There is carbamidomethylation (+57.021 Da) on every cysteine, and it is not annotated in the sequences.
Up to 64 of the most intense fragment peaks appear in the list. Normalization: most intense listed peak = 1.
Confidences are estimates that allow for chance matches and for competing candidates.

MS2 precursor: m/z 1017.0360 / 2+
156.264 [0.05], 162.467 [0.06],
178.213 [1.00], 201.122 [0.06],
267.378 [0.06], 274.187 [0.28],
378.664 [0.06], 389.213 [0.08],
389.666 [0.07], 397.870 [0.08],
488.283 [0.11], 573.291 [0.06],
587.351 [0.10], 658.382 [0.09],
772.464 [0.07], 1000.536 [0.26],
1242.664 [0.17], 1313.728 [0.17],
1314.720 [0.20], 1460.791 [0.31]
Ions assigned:
274.187: y2 +VR
389.213: y3 +D
488.283: y4 +V
587.351: y5 +V
658.382: y6 +A
1000.536: y9 +NDL
1242.664: y10 +K(+114.04)
1313.728: y11 +A
1460.791: y12 +F
573.291: b6
201.122: internal IS
Interpretation: TGISDVFAK(+114.04)NDLAVVDVR (near certain, 99%)
Calculated monoisotopic mass: 2032.0589 Da | Mass error: -0.7 ppm | Intensity explained: 51% | Backbone bonds with an ion: 9 of 17 | Protein's organism: Homo sapiens | Neutral mass: 2032.057 Da

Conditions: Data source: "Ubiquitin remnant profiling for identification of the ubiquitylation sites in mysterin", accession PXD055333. The sample originates from Homo sapiens. Sample details: strain: HEK293T; material: cells; genotype: mysterin RING finger and ATPase mutant (H4014N/K2426A/K2775A) overexpression; extract: K-ε-GG ubiquitin remnant peptide enrichment. For digestion, trypsin was used. Instrument: Orbitrap Fusion Lumos (fragmentation by HCD).